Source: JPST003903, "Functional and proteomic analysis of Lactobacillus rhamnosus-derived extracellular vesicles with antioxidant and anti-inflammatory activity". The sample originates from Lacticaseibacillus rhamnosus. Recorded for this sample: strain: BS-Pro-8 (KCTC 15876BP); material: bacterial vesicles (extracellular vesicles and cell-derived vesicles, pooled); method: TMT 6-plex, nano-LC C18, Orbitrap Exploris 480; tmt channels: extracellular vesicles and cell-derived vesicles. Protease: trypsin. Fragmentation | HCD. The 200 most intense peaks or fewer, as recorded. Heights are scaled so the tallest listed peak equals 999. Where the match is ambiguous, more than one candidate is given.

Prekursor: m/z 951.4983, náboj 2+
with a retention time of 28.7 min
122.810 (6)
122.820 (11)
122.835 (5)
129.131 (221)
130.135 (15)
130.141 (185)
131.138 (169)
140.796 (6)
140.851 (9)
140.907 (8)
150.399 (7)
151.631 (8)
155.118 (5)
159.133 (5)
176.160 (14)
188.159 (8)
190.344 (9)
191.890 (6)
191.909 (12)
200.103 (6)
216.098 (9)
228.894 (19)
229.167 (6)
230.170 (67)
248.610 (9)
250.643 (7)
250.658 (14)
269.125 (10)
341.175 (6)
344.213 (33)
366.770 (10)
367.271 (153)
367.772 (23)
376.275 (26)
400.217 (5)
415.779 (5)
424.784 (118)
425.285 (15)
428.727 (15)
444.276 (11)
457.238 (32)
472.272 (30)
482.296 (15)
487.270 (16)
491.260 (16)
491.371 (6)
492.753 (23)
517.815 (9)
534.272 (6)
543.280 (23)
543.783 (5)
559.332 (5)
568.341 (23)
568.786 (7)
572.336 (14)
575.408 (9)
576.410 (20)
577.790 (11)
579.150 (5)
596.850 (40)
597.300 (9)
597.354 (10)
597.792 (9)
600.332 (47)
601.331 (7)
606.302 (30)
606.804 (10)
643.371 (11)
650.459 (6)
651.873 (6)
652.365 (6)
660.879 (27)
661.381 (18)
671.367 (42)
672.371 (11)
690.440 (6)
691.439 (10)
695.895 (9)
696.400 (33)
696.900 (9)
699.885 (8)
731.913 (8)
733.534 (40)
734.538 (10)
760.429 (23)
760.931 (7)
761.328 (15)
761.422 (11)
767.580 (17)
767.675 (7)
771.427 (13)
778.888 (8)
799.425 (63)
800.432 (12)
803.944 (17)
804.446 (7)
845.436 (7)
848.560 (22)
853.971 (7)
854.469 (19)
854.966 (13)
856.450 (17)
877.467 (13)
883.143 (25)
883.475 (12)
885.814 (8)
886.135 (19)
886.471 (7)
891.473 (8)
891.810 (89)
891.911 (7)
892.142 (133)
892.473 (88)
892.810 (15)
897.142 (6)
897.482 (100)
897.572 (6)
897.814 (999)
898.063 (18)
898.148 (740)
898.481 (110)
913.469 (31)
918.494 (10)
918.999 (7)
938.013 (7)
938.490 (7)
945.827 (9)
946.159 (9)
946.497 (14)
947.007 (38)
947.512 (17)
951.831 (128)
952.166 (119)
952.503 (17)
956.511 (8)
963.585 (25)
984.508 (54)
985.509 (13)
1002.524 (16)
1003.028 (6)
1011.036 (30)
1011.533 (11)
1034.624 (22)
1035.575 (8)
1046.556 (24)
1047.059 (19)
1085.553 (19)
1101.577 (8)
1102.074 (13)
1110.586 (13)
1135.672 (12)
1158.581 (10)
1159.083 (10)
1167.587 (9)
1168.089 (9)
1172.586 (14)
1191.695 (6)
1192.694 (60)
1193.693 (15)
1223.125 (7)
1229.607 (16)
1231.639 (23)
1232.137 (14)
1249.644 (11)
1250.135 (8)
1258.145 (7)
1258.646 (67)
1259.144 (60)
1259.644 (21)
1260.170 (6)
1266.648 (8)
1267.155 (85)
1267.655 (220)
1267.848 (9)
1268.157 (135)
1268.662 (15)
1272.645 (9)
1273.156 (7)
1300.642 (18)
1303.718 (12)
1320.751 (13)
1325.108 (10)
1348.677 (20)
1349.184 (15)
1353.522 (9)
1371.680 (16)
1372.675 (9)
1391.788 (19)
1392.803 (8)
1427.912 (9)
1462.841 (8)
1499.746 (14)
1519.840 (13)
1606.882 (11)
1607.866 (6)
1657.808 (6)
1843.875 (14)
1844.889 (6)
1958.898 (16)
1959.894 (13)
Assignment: [TMT6plex]-NDTWVTANM[Oxidation]TFK[TMT6plex] [90%]
PTMs: a TMT 6/10/11-plex tag on the N-terminus, oxidation on M9 and a TMT 6/10/11-plex tag on K12; Elemental formula: C79[13C]8H134N18[15N]2O25S; Monoisotopic mass: 1900.9759 Da; Matched intensity: 12%; Observed mass: 1900.982 Da; Stretches of unproven order: D2-V5, A7-N8, M9-F11
Marked peaks: 129.131 is reporter; 130.135 is reporter; 130.141 is reporter; 131.138 is reporter; 230.170 is tag ion; 344.213 is b1; 376.275 is y1; 771.427 is y4; 845.436 is b5; 918.494 is a6; 938.490 is y6-H2O; 946.497 is b6; 956.511 is y6